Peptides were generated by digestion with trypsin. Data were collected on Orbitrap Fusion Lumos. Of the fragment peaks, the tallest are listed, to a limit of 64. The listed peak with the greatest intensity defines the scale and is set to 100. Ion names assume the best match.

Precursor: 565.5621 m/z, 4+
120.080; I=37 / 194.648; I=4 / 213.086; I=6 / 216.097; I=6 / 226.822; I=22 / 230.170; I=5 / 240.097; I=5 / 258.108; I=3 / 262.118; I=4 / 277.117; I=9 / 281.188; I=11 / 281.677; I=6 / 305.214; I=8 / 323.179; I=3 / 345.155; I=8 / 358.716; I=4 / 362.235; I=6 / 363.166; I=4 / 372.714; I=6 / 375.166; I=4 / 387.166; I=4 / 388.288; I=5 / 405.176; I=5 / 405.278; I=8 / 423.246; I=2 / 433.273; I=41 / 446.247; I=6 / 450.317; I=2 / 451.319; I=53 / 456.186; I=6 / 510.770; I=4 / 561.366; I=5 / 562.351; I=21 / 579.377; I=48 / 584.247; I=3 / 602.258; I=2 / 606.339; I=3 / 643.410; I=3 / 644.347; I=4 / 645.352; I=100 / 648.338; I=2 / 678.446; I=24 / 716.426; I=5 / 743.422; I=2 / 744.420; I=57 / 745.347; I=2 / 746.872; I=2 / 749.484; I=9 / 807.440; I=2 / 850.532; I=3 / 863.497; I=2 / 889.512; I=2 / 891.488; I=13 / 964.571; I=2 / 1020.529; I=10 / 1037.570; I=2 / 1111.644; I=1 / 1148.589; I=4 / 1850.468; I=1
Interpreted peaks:
m/z 451.32: y1
m/z 579.38: y2
m/z 678.45: y3
m/z 749.48: y4
m/z 850.53: y5
m/z 964.57: y6
m/z 1111.64: y7
m/z 362.24: b1
m/z 433.27: b2
m/z 645.35: b4
m/z 744.42: b5
m/z 891.49: b6
m/z 1020.53: b7
m/z 1148.59: b8
m/z 561.37: y2-H2O
m/z 562.35: y2-NH3
m/z 281.68: y2-NH3++
m/z 405.28: a2
m/z 716.43: a5
m/z 863.50: a6
m/z 213.09: int. PD
m/z 216.10: int. NT
m/z 240.10: int. EQ-H2O
m/z 258.11: int. EQ
m/z 262.12: int. FN
m/z 277.12: int. FE
m/z 345.16: int. FNT-H2O
m/z 363.17: int. FNT
m/z 387.17: int. FEQ-H2O
m/z 405.18: int. FEQ
m/z 120.08: immonium F
m/z 305.21: whole tag
Top hit: [TMTpro]-GAPDVFEQFNTAVQK[TMTpro] 99%
Chemical formula: C90[13C]14H161N21[15N]4O30 | Precursor error: +0.0 ppm